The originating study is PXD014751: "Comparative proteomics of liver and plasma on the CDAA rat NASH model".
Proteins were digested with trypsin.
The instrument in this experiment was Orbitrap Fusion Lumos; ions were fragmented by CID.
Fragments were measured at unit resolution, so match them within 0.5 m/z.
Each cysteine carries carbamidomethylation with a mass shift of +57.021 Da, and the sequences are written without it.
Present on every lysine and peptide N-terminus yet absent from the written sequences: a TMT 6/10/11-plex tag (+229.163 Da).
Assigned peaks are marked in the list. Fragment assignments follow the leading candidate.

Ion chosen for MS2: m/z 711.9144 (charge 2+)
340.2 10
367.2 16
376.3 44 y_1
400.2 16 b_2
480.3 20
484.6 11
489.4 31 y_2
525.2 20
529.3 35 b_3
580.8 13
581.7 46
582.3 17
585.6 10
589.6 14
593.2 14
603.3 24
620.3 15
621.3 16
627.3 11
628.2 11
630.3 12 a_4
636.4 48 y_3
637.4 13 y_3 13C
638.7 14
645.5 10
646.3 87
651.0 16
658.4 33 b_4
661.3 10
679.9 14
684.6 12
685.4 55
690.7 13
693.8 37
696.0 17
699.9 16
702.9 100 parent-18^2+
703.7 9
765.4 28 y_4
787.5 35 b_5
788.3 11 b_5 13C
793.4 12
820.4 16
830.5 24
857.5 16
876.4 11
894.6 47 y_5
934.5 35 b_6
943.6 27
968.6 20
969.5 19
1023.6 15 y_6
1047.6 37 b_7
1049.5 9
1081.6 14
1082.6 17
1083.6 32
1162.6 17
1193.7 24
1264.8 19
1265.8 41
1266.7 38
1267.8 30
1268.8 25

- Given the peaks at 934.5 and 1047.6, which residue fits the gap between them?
  Gap: 113.1 | Match: leucine or isoleucine (L/I) | Residue mass: 113.1

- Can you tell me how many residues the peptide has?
  8 residues long.

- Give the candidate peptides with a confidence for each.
  #1 GLEEEFLK, probability 0.99

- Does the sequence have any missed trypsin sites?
  No.

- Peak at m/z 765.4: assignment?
  The ion at m/z 765.4 is y_4, corresponding to the last 4 residues (EFLK), charge 1+.

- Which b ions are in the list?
  b2, b3, b4, b5, b6 and b7.